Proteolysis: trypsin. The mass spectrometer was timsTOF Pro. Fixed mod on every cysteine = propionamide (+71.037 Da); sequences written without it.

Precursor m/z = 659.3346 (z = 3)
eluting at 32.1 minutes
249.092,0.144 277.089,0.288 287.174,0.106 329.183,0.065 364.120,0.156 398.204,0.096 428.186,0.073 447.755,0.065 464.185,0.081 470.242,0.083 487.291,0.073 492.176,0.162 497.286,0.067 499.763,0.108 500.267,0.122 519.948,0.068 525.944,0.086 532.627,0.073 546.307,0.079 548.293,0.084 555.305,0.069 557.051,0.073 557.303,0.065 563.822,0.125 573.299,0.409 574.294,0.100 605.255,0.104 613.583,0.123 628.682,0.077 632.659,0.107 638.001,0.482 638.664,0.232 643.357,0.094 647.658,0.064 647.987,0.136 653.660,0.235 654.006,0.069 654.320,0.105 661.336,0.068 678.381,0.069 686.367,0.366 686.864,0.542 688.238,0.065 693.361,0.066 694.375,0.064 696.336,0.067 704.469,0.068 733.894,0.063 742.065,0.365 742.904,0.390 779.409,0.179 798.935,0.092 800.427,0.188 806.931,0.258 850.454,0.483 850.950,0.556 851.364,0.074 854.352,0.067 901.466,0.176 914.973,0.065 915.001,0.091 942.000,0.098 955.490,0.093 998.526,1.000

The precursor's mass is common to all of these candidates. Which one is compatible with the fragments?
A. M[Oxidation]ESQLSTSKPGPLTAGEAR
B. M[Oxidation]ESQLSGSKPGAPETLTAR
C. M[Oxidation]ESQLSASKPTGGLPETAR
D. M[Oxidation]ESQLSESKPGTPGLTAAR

Answer: C (M[Oxidation]ESQLSASKPTGGLPETAR). How many b and y ions match? 9 for A, 9 for B, 15 for C and 9 for D.

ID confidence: 99%
Explained peaks: {"y5+": 573.299, "y8+": 800.427, "y9+": 901.466, "y10+": 998.526, "y10++": 499.763, "y11++": 563.822, "y14++": 686.367, "y15++": 742.904, "y16++": 806.931, "y17++": 850.454, "y18++": 914.973, "b2+": 277.089, "b3+": 364.120, "b4+": 492.176, "b5+": 605.255, "y11-NH3++": 555.305, "y15-H2O++": 733.894, "a2+": 249.092, "a4+": 464.185, "precursor-CH4SO+++": 638.001, "precursor-NH3+++": 653.660, "internal ASK": 287.174, "internal SQL": 329.183, "y10++ isotope": 500.267, "y14++ isotope": 686.864, "y17++ isotope": 850.950}